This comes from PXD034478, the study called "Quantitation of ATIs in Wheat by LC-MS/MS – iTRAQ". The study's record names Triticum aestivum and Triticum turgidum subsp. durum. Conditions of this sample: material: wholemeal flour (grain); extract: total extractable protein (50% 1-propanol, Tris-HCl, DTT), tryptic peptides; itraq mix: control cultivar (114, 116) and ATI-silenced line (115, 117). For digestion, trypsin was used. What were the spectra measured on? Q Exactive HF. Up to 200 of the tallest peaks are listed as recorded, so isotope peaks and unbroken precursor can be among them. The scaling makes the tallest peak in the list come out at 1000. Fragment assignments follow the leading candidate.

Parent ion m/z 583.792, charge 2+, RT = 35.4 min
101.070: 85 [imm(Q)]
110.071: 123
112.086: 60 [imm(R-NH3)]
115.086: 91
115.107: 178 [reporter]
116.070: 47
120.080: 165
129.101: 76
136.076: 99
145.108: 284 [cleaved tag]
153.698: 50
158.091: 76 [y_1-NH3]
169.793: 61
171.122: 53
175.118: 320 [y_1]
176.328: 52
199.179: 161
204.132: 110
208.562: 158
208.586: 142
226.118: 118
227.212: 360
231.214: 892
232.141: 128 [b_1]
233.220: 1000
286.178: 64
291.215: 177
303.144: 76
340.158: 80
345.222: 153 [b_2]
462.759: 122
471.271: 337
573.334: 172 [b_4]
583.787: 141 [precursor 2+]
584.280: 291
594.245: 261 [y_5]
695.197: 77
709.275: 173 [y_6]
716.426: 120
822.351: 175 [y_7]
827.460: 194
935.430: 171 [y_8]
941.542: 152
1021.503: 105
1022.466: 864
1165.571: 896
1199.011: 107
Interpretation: (+144.10)-SLIDC(+45.99)AAQR - almost certain
Formula: C44[13C]3H83N14[15N]O15S2; Intensity explained: 24%; Backbone bonds with an ion: 5 of 8; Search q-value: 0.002; Observed mass: 1165.569 Da; Cleavage: one end was not made by the enzyme; Residues whose order the peaks leave open: C5-Q8